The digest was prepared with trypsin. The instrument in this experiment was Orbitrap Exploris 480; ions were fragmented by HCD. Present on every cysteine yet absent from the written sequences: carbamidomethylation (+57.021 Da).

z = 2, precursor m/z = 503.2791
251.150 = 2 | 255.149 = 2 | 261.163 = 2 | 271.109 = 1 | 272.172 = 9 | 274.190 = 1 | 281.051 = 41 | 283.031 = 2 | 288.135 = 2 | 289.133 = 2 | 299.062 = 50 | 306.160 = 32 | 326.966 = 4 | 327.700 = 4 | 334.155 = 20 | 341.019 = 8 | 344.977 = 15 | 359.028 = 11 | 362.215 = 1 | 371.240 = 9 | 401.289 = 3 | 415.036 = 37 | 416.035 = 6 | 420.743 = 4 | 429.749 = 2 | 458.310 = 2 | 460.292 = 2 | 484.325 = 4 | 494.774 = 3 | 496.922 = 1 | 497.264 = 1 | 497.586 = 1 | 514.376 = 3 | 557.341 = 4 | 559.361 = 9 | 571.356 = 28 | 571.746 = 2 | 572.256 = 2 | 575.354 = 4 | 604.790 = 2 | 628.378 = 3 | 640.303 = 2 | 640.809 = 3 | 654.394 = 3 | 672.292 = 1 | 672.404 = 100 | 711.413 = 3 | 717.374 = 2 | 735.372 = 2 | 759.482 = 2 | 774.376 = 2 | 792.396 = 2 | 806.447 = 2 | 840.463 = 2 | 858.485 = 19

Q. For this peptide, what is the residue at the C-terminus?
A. The residue is proline (P).

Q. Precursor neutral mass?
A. Neutral mass = 2 × (m/z − 1.00728) = 1004.544 Da.

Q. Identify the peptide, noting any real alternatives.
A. FWTSLVRP (99%)

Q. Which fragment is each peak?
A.
255.15,y2-NH3
272.17,y2
288.14,internal-WT
306.16,a2
327.70,y6-H2O++
334.16,b2
371.24,y3
420.74,y7-H2O++
429.75,y7++
484.33,y4
571.36,y5
654.39,y6-H2O
672.40,y6
858.49,y7

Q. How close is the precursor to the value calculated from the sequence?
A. The computed m/z is 503.2795; the error is therefore -0.7 ppm.

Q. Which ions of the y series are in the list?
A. y2, y3, y4, y5, y6 and y7.

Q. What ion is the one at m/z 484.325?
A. Assignment for m/z 484.325: y4, i.e. the last 4 residues (LVRP), charge 1+.

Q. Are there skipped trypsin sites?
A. No, none.